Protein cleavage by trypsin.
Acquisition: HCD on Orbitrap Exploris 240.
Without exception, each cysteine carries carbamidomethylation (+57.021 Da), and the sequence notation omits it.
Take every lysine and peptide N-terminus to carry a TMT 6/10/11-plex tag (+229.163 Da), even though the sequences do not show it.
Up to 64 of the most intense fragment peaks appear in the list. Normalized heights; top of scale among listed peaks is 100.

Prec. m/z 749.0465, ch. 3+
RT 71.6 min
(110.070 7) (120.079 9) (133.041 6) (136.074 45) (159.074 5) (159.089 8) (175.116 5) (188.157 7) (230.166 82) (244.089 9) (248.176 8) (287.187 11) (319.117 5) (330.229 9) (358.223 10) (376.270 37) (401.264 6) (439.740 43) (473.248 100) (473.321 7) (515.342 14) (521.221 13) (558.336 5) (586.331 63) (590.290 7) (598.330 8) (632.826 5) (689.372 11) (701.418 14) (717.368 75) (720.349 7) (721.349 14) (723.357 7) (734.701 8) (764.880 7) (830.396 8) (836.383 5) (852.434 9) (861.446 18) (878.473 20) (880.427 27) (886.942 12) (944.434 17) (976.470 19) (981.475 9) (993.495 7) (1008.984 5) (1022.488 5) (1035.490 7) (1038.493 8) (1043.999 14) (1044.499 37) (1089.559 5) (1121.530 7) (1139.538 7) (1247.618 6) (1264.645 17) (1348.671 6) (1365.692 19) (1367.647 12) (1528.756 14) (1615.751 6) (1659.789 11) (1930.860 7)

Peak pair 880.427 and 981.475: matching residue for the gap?
The separation is 101.048, consistent with threonine (T) at residue mass 101.048.

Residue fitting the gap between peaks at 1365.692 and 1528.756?
Taking the difference yields 163.064, in agreement with tyrosine (Y), residue mass 163.063.

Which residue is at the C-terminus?
Lysine [K].

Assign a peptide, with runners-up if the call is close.
1. GADIMYTGTLDCWRK, 99%

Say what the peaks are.
376.270: y1 +K, 878.473: y4 +CWR, 439.740: y4^2+, 993.495: y5 +D, 1264.645: y8 +GTL, 632.826: y8^2+, 1365.692: y9 +T, 1528.756: y10 +Y, 764.880: y10^2+, 1659.789: y11 +M, 830.396: y11^2+, 886.942: y12^2+ +I, 287.187: b1 +G, 358.223: b2 +A, 473.248: b3 +D, 586.331: b4 +I, 717.368: b5 +M, 880.427: b6 +Y, 981.475: b7 +T, 1038.493: b8 +G, 1139.538: b9 +T, 1367.647: b11 +LD, 515.342: y2-NH3, 701.418: y3-NH3, 861.446: y4-NH3, 976.470: y5-NH3, 1089.559: y6-NH3, 1247.618: y8-NH3, 1348.671: y9-NH3, 1121.530: b9-H2O, 330.229: a2, 558.336: a4, 689.372: a5, 852.434: a6, 159.074: TG internal, 133.041: Imm-C(cam), 136.074: Imm-Y, 159.089: Imm-W, 230.166: intact tag